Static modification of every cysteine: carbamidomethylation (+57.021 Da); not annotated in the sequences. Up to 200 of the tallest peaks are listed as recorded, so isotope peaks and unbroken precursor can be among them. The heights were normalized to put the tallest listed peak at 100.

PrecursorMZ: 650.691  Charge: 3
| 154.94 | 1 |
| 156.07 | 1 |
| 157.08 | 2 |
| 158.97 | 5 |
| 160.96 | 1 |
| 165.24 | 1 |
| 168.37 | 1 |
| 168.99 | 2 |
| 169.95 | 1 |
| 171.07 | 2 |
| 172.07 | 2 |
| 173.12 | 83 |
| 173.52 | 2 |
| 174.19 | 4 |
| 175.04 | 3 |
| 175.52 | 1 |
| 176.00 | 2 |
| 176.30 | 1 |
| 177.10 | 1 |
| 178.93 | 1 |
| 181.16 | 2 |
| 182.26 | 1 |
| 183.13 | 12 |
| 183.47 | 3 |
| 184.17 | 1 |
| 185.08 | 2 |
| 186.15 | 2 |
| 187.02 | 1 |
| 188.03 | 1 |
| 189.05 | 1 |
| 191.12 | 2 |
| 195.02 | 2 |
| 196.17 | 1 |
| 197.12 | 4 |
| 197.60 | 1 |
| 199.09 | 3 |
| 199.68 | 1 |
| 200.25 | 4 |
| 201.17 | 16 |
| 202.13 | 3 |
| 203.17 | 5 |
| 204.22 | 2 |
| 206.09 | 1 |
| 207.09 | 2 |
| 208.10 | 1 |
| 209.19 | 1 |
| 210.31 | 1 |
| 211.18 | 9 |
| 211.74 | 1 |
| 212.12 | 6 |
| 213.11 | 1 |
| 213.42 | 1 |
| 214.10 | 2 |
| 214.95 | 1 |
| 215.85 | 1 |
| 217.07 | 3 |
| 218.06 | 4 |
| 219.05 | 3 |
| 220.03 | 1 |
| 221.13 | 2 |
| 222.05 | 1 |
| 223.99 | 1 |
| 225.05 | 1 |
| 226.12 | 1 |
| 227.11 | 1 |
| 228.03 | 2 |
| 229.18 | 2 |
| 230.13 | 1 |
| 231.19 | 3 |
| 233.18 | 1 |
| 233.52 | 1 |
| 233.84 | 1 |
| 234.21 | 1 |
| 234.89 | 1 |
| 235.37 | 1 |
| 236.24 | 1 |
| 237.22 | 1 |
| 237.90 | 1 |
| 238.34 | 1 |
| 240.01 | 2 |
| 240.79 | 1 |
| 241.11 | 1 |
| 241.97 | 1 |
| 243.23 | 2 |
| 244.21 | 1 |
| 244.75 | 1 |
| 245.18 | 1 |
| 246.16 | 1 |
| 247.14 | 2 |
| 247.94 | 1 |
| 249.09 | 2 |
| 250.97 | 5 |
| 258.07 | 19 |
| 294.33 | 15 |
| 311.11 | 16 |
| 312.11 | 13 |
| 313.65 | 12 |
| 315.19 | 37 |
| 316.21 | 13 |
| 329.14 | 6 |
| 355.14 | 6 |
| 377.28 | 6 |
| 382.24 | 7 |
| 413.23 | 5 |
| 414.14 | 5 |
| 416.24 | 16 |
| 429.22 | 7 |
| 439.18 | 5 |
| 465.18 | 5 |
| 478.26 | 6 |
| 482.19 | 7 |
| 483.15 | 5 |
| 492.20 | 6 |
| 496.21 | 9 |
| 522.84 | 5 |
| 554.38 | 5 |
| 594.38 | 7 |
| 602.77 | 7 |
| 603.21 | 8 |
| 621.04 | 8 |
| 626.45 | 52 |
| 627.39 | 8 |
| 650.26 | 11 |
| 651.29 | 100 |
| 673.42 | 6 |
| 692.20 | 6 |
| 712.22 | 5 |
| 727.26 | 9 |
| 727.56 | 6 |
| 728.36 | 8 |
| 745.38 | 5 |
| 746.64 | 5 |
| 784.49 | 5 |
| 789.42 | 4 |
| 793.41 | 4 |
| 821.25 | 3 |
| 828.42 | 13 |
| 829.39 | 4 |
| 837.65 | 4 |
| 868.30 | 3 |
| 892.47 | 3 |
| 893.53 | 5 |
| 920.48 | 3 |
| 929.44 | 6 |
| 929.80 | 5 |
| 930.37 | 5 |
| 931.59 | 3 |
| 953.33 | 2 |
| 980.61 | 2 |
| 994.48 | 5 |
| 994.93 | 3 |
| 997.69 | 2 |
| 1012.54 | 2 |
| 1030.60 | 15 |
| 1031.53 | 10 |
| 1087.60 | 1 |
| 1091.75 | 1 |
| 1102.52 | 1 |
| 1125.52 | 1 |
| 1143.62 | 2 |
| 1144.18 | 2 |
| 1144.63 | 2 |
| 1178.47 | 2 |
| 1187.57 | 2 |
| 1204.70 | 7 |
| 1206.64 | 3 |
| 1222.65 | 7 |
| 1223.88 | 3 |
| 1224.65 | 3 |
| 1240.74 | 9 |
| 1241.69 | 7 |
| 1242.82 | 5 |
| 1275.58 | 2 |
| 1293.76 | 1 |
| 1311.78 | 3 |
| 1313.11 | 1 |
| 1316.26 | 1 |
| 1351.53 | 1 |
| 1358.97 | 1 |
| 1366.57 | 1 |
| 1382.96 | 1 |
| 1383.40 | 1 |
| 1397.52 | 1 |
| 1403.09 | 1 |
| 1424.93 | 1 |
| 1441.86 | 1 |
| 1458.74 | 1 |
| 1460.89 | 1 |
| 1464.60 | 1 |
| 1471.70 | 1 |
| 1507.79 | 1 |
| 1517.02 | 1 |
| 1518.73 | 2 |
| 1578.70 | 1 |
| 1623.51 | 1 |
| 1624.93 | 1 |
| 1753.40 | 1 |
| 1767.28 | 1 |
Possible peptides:
  SLGAYFAPLTTTTPLTPAK (firm)
Modified residues: none
Calculated monoisotopic mass: 1949.0510 Da
Share of listed intensity explained: 42%
Backbone bonds with an ion: 15 of 18
Precursor neutral mass: 1949.051 Da
Residues the ladder does not order: S1-L2, P14-L15, A18-K19
Labelled peaks:
- a2, 173.12
- y6, 626.45
- y3, 315.19
- b3, 258.07
- y4, 416.24
- b4-H2O, 311.11
- b2, 201.17
- y10, 1030.60
- y8, 828.42
- b2-H2O, 183.13
- y6++, 313.65
- y10 iso1, 1031.53
- y12, 1240.74
- y7, 727.26
- y12++, 621.04
- y6 iso1, 627.39
- b12-H2O++, 603.21
- y12 iso1, 1241.69
- y12-H2O, 1222.65
- b4, 329.14
- b5, 492.20
- y9, 929.44
- y2, 218.06
- b8-H2O, 789.42
- y8 iso1, 829.39
- b9, 920.48
- y13, 1311.78
- y11, 1143.62

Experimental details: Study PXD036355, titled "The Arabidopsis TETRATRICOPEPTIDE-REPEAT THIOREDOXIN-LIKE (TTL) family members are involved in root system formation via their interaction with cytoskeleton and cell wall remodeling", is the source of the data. The biological material was derived from Arabidopsis thaliana. The study examines how TTL3 and related TTL family members in Arabidopsis control lateral root formation, brassinosteroid response and cell wall properties. For proteomics, TTL3-GFP complexes were immunoprecipitated from seedlings and compared with free GFP controls to identify interacting proteins. The protease used was trypsin. Instrument | Orbitrap Fusion. MS2 resolution: low (0.5 m/z tolerance).